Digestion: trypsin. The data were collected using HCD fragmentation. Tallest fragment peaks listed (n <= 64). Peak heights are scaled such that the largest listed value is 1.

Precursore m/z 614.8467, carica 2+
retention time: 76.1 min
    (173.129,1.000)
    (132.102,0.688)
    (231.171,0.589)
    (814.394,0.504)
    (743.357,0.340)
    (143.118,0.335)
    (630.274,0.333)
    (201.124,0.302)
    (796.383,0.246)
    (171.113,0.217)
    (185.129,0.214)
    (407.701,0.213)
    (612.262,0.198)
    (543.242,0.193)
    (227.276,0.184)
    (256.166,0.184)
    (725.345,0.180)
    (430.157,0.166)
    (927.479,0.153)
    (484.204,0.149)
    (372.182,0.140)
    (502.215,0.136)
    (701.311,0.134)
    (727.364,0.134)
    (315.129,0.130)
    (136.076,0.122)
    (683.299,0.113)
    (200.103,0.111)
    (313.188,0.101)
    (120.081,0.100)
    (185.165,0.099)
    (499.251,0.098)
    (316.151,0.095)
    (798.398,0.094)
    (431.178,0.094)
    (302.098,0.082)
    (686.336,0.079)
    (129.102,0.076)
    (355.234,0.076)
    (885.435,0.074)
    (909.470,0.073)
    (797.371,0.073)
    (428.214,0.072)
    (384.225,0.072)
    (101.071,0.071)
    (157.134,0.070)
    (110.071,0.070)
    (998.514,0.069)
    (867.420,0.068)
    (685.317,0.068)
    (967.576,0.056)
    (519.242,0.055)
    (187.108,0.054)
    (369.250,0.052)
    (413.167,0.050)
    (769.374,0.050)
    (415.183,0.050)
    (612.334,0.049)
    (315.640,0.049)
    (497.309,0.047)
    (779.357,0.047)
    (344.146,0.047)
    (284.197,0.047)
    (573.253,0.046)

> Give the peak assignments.
imm. Q at 101.07 | y1 at 132.10 | int AV-CO at 143.12 | int IA-CO at 157.13 | int AV at 171.11 | a2 at 173.13 | int IA at 185.13 | int AQ at 200.10 | b2 at 201.12 | y2 at 231.17 | int ALA at 256.17 | y3-H2O at 284.20 | int DDA at 302.10 | int AQI at 313.19 | int DAQ at 315.13 | b3 at 316.15 | int LDD at 344.15 | int ALAV at 355.23 | int IALA at 369.25 | int AQIA at 384.23 | b4-H2O at 413.17 | int LDDA at 415.18 | int DAQI at 428.21 | int DDAQ at 430.16 | b4 at 431.18 | b5-H2O at 484.20 | b5 at 502.22 | b6-H2O at 612.26 | b6 at 630.27 | b7-H2O at 725.35 | b7 at 743.36 | b8-H2O at 796.38 | b8-NH3 at 797.37 | b8 at 814.39 | b9-H2O at 909.47 | b9 at 927.48 | b10 at 998.51

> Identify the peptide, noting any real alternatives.
SLDDAQIALAVI
Match confidence: high, 99%

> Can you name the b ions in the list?
b2, b3, b4, b5, b6, b7, b8, b9 and b10.